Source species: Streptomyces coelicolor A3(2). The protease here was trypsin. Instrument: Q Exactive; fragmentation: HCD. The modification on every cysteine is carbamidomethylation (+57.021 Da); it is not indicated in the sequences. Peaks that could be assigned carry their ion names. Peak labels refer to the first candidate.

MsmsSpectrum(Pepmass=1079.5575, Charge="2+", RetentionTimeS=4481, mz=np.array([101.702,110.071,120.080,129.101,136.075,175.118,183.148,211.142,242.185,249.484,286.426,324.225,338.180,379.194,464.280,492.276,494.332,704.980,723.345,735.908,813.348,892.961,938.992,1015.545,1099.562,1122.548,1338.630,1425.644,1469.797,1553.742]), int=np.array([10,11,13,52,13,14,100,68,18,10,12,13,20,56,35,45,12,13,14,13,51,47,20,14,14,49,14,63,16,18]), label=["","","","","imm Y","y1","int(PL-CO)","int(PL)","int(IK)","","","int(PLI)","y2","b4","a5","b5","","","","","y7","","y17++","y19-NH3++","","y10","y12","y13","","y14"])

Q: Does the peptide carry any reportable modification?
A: Yes; cyclisation to pyroglutamate on the N-terminus.

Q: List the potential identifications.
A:
- [Gln->pyro-Glu]-QAVPLIKSESPLVGTGMEYR	confident

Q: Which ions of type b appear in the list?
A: b4 and b5.

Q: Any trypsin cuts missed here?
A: 1, C-terminal to K7.

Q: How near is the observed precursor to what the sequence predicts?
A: Calculated m/z: 1079.5643; error: -6.3 ppm.

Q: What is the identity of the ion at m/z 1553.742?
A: At m/z 1553.742 the ion is y14, which denotes the last 14 residues (KSESPLVGTGMEYR), charge 1+.